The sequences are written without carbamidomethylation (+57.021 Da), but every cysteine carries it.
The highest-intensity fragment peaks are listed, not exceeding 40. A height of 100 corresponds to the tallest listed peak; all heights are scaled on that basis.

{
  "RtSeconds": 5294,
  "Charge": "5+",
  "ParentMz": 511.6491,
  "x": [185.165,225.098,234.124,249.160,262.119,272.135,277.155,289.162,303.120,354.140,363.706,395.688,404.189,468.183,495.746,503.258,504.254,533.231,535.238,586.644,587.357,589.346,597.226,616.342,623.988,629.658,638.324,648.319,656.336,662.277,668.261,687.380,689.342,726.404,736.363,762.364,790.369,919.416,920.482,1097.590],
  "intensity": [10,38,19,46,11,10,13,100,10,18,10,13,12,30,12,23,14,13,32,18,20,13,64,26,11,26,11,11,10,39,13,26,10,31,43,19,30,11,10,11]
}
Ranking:
1) SHENEAEALRGEIQSLKEEN(deam)NR (0.98)
Mods: deamidation on N20
Chemical formula: C103H168N34O42
Calculated mass: 2553.2055 Da
Precursor mass error: +1.4 ppm
Explained intensity: 49%
Bond coverage: 12 of 21
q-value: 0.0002
Protein: Unconventional myosin-Va (Myo5a, Q99104)
Protein positions: 1332-1353
Taxon: Mus musculus
Neutral mass: 2553.209 Da
Order taken from the database: S1-H2, A8-Q14, S15-L16, N21-R22
Annotation: {"b2": 225.098, "y2-NH3": 272.135, "y2": 289.162, "b3": 354.140, "y6++": 395.688, "y3": 404.189, "b4": 468.183, "y8++": 495.746, "y4": 533.231, "y15+++": 586.644, "b5": 597.226, "y16+++": 629.658, "y5": 662.277, "b6": 668.261, "y6": 790.369}

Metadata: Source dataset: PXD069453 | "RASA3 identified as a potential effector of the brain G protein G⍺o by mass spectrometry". The sample originates from Mus musculus. Sample details: material: whole brain lysate immunoprecipitate; treatment: control IgG IP; extract: gel plug in-gel tryptic digest. Protease used: trypsin. Mass spectrometer Q Exactive Plus, fragmentation HCD.